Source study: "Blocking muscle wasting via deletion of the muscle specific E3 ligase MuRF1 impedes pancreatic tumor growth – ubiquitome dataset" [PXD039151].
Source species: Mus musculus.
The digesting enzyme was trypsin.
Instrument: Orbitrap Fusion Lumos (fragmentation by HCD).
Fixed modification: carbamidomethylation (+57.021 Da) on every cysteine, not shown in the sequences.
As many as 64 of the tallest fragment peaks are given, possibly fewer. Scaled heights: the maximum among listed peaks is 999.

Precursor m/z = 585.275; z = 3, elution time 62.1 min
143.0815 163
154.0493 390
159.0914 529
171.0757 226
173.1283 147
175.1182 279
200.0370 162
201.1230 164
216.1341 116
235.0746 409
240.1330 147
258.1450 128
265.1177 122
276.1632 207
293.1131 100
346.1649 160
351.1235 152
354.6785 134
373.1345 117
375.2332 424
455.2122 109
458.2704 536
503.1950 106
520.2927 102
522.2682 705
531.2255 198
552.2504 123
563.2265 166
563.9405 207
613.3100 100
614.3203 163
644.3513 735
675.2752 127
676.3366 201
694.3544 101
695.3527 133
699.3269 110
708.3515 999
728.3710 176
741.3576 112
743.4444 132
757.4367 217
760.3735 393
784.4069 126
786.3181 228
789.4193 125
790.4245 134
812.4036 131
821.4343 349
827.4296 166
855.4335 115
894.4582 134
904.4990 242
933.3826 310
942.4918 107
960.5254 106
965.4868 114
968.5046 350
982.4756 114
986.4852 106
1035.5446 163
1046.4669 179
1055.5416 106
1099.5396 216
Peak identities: y1 175.1182 | y2 276.1632 | y3 375.2332 | y4 522.2682 | y5 708.3515 | y5^2+ 354.6785 | y6 821.4343 | y7 968.5046 | y8 1099.5396 | y9^2+ 614.3203 | y11^2+ 760.3735 | b2 235.0746 | b6 786.3181 | b7 933.3826 | b8 1046.4669 | y4-CH4SO 458.2704 | y5-CH4SO 644.3513 | y5-NH3^2+ 346.1649 | y6-CH4SO 757.4367 | y7-CH4SO 904.4990 | y8-CH4SO 1035.5446 | y11-CH4SO^2+ 728.3710 | b2-CH4SO 171.0757 | prec-CH4SO^3+ 563.9405 | int. VT-CO 173.1283 | int. VT 201.1230 | int. EK-H2O 240.1330 | int. EK 258.1450 | int. YE-CO 265.1177 | int. YE 293.1131 | int. KMFL 520.2927 | int. YEKM 552.2504 | imm. W 159.0914
Putative peptide: SM[Oxidation]YEKMFLWM[Oxidation]VTR [99%]
Modifications: oxidation on M2 and oxidation on M10; Formula: C79H120N18O21S3; Intensity explained: 69%; Bonds covered: 10 of 12; Observed mass: 1752.803 Da; Order not shown by the fragments: S1-M2, Y3-E4